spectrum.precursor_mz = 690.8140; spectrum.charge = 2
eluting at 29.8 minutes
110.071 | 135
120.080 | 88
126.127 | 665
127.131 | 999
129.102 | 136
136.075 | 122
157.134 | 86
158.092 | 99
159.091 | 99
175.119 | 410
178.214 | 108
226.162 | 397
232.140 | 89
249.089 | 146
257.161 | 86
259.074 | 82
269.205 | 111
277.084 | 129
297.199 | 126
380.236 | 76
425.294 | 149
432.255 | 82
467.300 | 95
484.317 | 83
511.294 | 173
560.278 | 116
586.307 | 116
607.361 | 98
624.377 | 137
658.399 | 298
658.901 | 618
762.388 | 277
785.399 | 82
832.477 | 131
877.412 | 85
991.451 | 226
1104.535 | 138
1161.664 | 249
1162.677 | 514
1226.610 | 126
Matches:
1. M(+15.99)ELNDGSWSAVR	99%
Share of listed intensity explained: 23% | Bonds covered: 6 of 11 | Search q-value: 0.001 | Taxon: Actinosynnema pretiosum | Precursor neutral mass: 1379.613 Da | Residues whose order the peaks leave open: M1-E2, G6-W8, S9-V11
Peak labels: y1-NH3 = 158.09 | immonium W = 159.09 | y1 = 175.12 | a2 = 249.09 | y2-NH3 = 257.16 | b2-H2O = 259.07 | b2 = 277.08 | y4 = 432.26 | y7 = 762.39 | y8 = 877.41 | y9 = 991.45 | y10 = 1104.54

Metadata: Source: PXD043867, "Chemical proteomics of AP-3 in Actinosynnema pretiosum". Species: Actinosynnema pretiosum. Conditions of this sample: strain: ATCC 31280; material: mycelium cell lysate; genotype: wild type; extract: photoaffinity probe pull-down, streptavidin enrichment; tmt mix: dead-YNE control probe (126) and QG-YNE AP-3 probe (127). Digest: trypsin. Mass spectrometer Orbitrap Fusion Lumos, fragmentation HCD.